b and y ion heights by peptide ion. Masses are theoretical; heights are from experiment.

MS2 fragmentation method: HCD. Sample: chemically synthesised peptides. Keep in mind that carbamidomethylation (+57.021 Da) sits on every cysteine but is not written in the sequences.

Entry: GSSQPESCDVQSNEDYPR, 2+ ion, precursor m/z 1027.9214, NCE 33
145.061,22 = b2
175.119,11 = y1
272.172,53 = y2
360.151,10 = b4
435.235,69 = y3
457.204,3 = b5
550.262,16 = y4
586.247,3 = b6
673.279,2 = b7
679.305,14 = y5
793.348,20 = y6
848.349,100 = y14^2
880.380,66 = y7
1008.438,71 = y8
1047.405,2 = b10
1107.506,39 = y9
1222.533,33 = y10
1382.564,27 = y11
1469.596,37 = y12
1598.639,6 = y13
1695.692,33 = y14

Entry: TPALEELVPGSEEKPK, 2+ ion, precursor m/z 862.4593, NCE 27
199.108,5 = b2
244.166,12 = y2
270.145,13 = b3
372.261,4 = y3
383.229,10 = b4
501.303,3 = y4
512.271,10 = b5
641.314,15 = b6
717.378,1 = y6
727.891,2 = y13^2
754.398,25 = b7
763.409,3 = y14^2
774.399,3 = y7
811.935,6 = y15^2
853.467,45 = b8
871.452,100 = y8
970.520,20 = y9
1083.604,10 = y10
1212.647,11 = y11
1341.690,12 = y12
1454.774,3 = y13
1480.753,1 = b14
1525.811,3 = y14

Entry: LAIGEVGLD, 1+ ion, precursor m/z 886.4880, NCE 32
185.128,94 = b2
247.129,58 = y2
298.213,40 = b3
304.150,40 = y3
355.234,69 = b4
403.219,83 = y4
484.277,100 = b5
583.345,35 = b6
589.283,19 = y6
640.366,85 = b7
702.367,27 = y7

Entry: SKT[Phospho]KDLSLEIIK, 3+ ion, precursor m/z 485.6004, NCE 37
147.113,100 = y1
216.134,55 = b2
260.197,73 = y2
320.639,14 = b5^2
373.281,30 = y3
502.324,52 = y4
525.243,5 = b4
615.408,32 = y5
640.270,9 = b5
702.440,48 = y6
815.524,12 = y7
930.551,10 = y8
1082.513,4 = b9

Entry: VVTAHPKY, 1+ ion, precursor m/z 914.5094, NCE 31
199.144,7 = b2
300.192,9 = b3
371.229,14 = b4
407.229,44 = y3
508.288,100 = b5
544.288,19 = y4
605.341,5 = b6
615.325,6 = y5
716.373,7 = y6
733.436,8 = b7

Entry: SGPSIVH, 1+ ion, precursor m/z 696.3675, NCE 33
156.077,95 = y1
242.114,13 = b3
255.145,100 = y2
329.146,17 = b4
442.230,19 = b5
541.298,15 = b6
552.314,14 = y5

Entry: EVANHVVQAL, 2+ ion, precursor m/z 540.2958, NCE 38
132.102,100 = y1
203.139,53 = y2
229.118,13 = b2
300.155,2 = b3
331.198,3 = y3
414.198,5 = b4
551.257,74 = b5
650.326,76 = b6
749.394,43 = b7
877.453,15 = b8
948.490,5 = b9

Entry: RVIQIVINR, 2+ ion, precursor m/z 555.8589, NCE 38
175.119,100 = y1
249.163,8 = b4^2
256.177,3 = b2
289.162,6 = y2
355.240,6 = b6^2
369.261,6 = b3
402.246,8 = y3
497.319,22 = b4
501.314,11 = y4
610.404,39 = b5
614.398,14 = y5
709.472,47 = b6
742.457,28 = y6
822.556,17 = b7
855.541,44 = y7
936.599,19 = b8
954.609,39 = y8

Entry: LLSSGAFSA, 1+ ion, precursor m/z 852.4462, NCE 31
177.087,43 = y2
227.175,100 = b2
314.207,41 = b3
324.155,80 = y3
529.298,98 = b6
539.246,41 = y6
626.278,26 = y7
676.366,35 = b7

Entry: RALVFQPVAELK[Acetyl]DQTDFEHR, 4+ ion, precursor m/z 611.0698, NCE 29
175.119,9 = y1
294.187,13 = b5^2
294.648,1 = y4^2
312.178,13 = y2
341.230,10 = b3
358.216,13 = b6^2
406.742,4 = b7^2
440.298,100 = b4
441.220,9 = y3
456.277,1 = b8^2
524.228,2 = y8^2
576.285,20 = y14^3
587.366,69 = b5
609.281,15 = y9^2
665.823,17 = y10^2
703.316,11 = y5
715.425,67 = b6
730.344,10 = y11^2
765.863,58 = y12^2
804.363,10 = y6
815.397,13 = y13^2
863.923,78 = y14^2
911.546,1 = b8
932.422,12 = y7
1047.449,27 = y8
1217.555,12 = y9
1330.639,6 = y10
1459.681,1 = y11
1530.718,2 = y12